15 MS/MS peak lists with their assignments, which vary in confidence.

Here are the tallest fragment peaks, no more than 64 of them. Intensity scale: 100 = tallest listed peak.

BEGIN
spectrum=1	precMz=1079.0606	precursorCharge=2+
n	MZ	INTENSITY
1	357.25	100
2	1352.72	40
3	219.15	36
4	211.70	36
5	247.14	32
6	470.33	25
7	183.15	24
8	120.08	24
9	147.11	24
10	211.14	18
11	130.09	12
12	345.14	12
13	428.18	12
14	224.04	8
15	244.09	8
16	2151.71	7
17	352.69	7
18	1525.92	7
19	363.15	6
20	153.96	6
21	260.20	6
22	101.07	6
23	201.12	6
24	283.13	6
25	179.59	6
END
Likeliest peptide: FVTDQTISFYENEIIPLK - 0.90
Fragment matches: 101.07 immonium Q, 120.08 immonium F, 130.09 y1-NH3+, 147.11 y1+, 183.15 internal IP-CO, 201.12 internal VT, 211.14 internal IP, 219.15 a2+, 244.09 internal DQ, 247.14 b2+, 260.20 y2+, 345.14 internal TDQ, 357.25 y3+, 470.33 y4+, 1352.72 y11+

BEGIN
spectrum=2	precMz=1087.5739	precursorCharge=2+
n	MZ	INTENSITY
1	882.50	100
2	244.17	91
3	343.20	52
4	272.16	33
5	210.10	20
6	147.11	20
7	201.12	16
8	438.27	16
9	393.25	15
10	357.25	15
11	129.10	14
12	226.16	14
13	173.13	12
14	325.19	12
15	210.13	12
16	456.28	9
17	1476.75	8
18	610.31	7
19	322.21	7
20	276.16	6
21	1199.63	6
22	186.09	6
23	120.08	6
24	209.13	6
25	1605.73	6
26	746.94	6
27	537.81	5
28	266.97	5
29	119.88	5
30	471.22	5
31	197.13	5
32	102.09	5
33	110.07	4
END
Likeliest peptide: TVAAILENYQQEDGSVVIPK - 0.90
Fragment matches: 129.10 y1-H2O+, 147.11 y1+, 173.13 a2+, 201.12 b2+, 226.16 y2-H2O+, 244.17 y2+, 272.16 b3+, 325.19 b4-H2O+, 343.20 b4+, 357.25 y3+, 438.27 b5-H2O+, 456.28 b5+, 1199.63 y11+, 1476.75 y13+

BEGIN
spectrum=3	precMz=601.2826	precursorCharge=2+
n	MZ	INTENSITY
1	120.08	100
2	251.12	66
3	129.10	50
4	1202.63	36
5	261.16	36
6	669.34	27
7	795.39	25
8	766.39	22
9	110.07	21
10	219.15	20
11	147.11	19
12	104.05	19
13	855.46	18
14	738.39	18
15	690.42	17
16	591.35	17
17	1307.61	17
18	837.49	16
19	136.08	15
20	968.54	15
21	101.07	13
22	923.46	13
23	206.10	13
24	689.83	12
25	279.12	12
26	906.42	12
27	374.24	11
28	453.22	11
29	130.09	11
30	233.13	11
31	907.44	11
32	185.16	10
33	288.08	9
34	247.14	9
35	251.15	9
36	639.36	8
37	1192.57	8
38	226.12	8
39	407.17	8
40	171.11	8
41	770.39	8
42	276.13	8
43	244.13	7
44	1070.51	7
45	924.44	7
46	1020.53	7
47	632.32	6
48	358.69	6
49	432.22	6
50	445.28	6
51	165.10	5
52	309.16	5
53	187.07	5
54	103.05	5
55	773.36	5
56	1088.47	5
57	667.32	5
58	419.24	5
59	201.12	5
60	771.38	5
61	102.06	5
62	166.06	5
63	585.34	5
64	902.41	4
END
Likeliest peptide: MFQYEELNK - 0.99
Fragment matches: 101.07 immonium Q, 102.06 immonium E, 104.05 immonium M, 120.08 immonium F, 129.10 y1-H2O+, 130.09 y1-NH3+, 136.08 immonium Y, 147.11 y1+, 244.13 y2-NH3+, 251.12 a2+, 261.16 y2+, 276.13 internal FQ, 279.12 b2+, 374.24 y3+, 407.17 b3+, 453.22 y7-H2O++, 632.32 y5+, 795.39 y6+, 906.42 y7-NH3+, 923.46 y7+, 1070.51 y8+

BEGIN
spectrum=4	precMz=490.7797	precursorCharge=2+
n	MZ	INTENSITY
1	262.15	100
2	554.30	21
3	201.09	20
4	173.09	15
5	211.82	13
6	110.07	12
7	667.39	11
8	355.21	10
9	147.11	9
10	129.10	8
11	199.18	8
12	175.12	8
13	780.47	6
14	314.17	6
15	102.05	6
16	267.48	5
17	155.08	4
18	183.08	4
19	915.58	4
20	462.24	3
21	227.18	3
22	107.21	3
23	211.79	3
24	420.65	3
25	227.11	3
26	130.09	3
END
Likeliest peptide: EALLAQHAK - 0.99
Fragment matches: 102.05 a1+, 110.07 immonium H, 129.10 y1-H2O+, 130.09 y1-NH3+, 147.11 y1+, 173.09 a2+, 183.08 b2-H2O+, 199.18 internal LL-CO, 201.09 b2+, 227.18 internal LL, 314.17 b3+, 355.21 y3+, 554.30 y5+, 667.39 y6+, 780.47 y7+

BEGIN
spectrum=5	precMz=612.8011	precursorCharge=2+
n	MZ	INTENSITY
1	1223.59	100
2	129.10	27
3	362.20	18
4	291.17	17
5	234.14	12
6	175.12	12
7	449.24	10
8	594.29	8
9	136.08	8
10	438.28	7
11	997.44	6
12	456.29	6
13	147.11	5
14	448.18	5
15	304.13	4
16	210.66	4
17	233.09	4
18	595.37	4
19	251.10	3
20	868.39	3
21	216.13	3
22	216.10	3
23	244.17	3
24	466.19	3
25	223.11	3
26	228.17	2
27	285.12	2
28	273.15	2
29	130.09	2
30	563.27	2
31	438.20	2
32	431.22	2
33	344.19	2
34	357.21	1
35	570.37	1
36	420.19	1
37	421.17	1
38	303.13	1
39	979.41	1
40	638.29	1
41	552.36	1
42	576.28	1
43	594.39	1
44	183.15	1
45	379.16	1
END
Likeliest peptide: VKETETESSSK - 0.90
Fragment matches: 129.10 y1-H2O+, 130.09 y1-NH3+, 147.11 y1+, 216.13 y2-H2O+, 228.17 b2+, 234.14 y2+, 357.21 b3+, 563.27 y10++, 638.29 y6+, 868.39 y8+, 979.41 y9-H2O+, 997.44 y9+

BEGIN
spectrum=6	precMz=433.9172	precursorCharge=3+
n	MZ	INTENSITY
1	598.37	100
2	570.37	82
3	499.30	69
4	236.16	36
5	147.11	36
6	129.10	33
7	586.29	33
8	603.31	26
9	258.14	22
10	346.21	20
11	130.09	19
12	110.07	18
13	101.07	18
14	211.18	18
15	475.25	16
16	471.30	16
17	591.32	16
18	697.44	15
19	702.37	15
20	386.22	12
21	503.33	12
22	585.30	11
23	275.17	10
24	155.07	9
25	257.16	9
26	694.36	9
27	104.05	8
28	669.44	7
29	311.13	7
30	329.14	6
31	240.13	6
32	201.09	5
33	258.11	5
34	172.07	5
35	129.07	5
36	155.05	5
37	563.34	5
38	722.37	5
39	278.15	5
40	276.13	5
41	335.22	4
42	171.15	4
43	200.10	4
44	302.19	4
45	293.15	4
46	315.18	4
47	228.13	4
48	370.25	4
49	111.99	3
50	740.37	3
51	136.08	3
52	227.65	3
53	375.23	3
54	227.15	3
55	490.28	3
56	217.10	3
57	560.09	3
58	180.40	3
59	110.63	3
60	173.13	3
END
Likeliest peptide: TGRAIVVQEAQK - 0.99
Fragment matches: 101.07 immonium Q, 129.10 y1-H2O+, 130.09 y1-NH3+, 147.11 y1+, 200.10 internal AQ, 201.09 internal EA, 228.13 internal VQ, 257.16 y2-H2O+, 258.14 y2-NH3+, 275.17 y2+, 293.15 y5-H2O++, 311.13 internal QEA-H2O, 315.18 b3+, 329.14 internal QEA, 346.21 y3+, 386.22 b4+, 471.30 a5+, 475.25 y4+, 499.30 b5+, 570.37 a6+, 585.30 y5-H2O+, 586.29 y5-NH3+, 591.32 y11-NH3++, 598.37 b6+, 603.31 y5+, 669.44 a7+, 697.44 b7+, 702.37 y6+

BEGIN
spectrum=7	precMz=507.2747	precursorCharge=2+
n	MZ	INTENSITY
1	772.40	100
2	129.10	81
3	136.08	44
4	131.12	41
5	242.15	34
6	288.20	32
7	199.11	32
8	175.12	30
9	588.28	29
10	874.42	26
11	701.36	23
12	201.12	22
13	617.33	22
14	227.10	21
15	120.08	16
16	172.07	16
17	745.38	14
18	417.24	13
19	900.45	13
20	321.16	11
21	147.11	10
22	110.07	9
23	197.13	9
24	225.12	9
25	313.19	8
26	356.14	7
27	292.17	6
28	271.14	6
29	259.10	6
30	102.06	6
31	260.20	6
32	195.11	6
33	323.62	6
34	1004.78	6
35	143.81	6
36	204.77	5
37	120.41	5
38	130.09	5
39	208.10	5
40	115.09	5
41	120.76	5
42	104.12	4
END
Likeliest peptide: IQALSYYR - 0.99
Fragment matches: 136.08 immonium Y, 175.12 y1+, 225.12 b2-NH3+, 242.15 b2+, 313.19 b3+, 321.16 y2-NH3+, 588.28 y4+, 701.36 y5+, 772.40 y6+, 900.45 y7+

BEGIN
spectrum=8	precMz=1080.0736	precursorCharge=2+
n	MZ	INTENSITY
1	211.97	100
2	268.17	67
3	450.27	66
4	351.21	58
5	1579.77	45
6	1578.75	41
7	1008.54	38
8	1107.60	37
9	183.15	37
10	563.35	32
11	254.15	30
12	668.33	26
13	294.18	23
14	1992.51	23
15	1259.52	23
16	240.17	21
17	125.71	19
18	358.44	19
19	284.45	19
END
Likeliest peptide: VGPLTIGGNNEVVIQSMTTTK - 0.90
Fragment matches: 254.15 b3+, 268.17 internal GPL, 450.27 b5-H2O+, 563.35 b6-H2O+, 668.33 y6+, 1008.54 y9+, 1107.60 y10+

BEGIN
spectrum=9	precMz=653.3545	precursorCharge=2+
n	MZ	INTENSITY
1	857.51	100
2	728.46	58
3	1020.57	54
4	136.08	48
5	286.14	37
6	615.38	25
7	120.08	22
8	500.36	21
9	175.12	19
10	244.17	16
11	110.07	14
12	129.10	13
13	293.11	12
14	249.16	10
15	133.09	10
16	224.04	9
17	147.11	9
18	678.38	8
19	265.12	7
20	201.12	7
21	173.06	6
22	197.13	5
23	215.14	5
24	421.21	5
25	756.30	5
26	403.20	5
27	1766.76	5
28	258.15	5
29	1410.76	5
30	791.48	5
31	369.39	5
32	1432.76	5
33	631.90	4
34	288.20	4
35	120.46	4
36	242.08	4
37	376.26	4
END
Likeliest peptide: GDLYELDIVLR - 0.99
Fragment matches: 136.08 immonium Y, 173.06 b2+, 175.12 y1+, 258.15 a3+, 265.12 internal YE-CO, 286.14 b3+, 288.20 y2+, 293.11 internal YE, 500.36 y4+, 615.38 y5+, 728.46 y6+, 857.51 y7+, 1020.57 y8+

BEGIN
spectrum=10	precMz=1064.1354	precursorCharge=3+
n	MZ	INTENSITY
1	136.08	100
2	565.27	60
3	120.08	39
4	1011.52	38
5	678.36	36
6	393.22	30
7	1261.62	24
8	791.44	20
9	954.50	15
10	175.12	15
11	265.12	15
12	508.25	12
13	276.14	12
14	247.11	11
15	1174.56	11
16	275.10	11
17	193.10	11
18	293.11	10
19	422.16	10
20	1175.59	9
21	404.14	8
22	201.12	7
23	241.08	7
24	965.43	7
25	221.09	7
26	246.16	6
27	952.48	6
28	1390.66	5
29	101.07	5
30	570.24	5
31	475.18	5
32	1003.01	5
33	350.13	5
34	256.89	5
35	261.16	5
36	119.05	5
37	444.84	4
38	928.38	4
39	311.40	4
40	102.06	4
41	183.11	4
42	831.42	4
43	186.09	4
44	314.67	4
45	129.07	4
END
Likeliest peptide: EYEASGQYTFQFGYEESYGYLIGDFAR - 0.99
Fragment matches: 101.07 immonium Q, 102.06 a1+, 120.08 immonium F, 136.08 immonium Y, 175.12 y1+, 186.09 internal GQ, 193.10 internal GY-CO, 221.09 internal GY, 246.16 y2+, 265.12 a2+, 275.10 b2-H2O+, 276.14 internal FQ, 293.11 b2+, 350.13 internal GYE, 393.22 y3+, 404.14 b3-H2O+, 422.16 b3+, 475.18 b4-H2O+, 508.25 y4+, 565.27 y5+, 678.36 y6+, 791.44 y7+, 928.38 b8+, 954.50 y8+, 1011.52 y9+, 1261.62 y11+, 1390.66 y12+

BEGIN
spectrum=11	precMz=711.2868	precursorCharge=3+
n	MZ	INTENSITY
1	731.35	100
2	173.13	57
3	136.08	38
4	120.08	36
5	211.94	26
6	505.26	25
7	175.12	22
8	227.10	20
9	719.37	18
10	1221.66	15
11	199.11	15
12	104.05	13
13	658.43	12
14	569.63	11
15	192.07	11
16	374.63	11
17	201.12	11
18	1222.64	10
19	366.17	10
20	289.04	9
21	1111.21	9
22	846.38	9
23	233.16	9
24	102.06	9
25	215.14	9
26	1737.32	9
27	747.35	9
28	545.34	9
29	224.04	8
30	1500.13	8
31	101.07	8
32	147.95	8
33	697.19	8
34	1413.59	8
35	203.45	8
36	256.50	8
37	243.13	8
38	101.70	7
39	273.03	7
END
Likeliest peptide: MDENMEFLEM(+15.99)DPEMAQR - 0.55; MDENM(+15.99)EFLEMDPEMAQR - 0.20; M(+15.99)DENMEFLEMDPEMAQR - 0.10
Fragment matches, assuming the first: 101.07 immonium Q, 102.06 immonium E, 104.05 immonium M, 120.08 immonium F, 175.12 y1+, 366.17 y6++, 505.26 y4+, 731.35 y6+, 846.38 y7+

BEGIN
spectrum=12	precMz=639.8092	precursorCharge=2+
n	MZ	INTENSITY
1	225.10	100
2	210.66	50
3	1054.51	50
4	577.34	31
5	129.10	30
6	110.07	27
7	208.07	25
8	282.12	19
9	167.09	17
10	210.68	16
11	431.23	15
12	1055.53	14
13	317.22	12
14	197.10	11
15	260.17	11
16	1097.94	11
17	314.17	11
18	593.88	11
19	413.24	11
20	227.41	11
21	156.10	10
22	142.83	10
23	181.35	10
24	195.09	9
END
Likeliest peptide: SHGYEQPYGIK - 0.90
Fragment matches: 110.07 immonium H, 129.10 y1-H2O+, 167.09 internal HG-CO, 195.09 internal HG, 197.10 a2+, 225.10 b2+, 282.12 b3+, 317.22 y3+, 577.34 y5+, 1054.51 y9+

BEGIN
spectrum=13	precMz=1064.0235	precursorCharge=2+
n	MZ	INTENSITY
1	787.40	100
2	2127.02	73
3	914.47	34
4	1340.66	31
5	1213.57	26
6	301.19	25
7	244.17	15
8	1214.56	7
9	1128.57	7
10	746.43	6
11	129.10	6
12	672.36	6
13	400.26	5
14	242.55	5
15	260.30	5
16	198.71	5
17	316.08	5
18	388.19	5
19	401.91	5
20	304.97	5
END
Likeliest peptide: ISVRTDDPDVDPVGSC[+71.0371]VGPK - 0.90
Fragment matches: 129.10 y1-H2O+, 244.17 y2+, 301.19 y3+, 400.26 y4+, 672.36 b6+, 787.40 b7+, 914.47 y9+, 1128.57 y11+, 1213.57 b11+, 1340.66 y13+

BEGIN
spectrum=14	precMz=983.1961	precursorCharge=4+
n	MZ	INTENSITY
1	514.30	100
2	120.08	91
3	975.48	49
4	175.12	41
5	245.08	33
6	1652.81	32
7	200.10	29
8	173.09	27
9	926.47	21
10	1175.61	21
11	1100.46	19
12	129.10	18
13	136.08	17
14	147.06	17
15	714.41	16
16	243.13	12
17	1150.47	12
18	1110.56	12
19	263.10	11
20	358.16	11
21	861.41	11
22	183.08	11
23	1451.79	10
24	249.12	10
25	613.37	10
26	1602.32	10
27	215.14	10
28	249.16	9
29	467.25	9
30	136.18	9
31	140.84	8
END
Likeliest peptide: TASGDFSLDEC[+71.0371]FTFDELEAQAQSGTVEEHTVPIER - 0.60; another sequence or form - 0.40
Fragment matches: 120.08 immonium F, 173.09 b2+, 175.12 y1+, 200.10 internal AQ, 215.14 internal EL-CO, 243.13 internal EL, 245.08 internal DE, 249.12 internal FT, 263.10 internal DF, 358.16 internal LDE, 514.30 y4+, 613.37 y5+, 714.41 y6+, 926.47 y17++, 1652.81 y15+

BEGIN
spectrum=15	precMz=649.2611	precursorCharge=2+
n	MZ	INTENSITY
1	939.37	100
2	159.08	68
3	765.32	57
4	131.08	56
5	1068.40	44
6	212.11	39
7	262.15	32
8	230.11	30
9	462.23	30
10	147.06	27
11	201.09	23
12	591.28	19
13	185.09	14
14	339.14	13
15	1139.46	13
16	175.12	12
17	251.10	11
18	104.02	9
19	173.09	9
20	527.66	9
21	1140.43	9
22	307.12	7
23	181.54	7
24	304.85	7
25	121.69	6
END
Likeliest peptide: SAAEC[+71.0371]C[+71.0371]EAESR - 0.90
Fragment matches: 131.08 a2+, 159.08 b2+, 173.09 internal AE-CO, 175.12 y1+, 201.09 internal AE, 230.11 b3+, 262.15 y2+, 462.23 y4+, 591.28 y5+, 765.32 y6+, 939.37 y7+

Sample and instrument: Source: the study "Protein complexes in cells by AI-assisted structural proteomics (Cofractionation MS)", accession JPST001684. Sample organism: Bacillus subtilis subsp. subtilis str. 168. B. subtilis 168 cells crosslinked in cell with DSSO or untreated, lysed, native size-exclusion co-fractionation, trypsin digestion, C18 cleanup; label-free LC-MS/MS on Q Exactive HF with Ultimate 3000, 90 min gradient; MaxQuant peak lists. Protein digestion was performed with trypsin.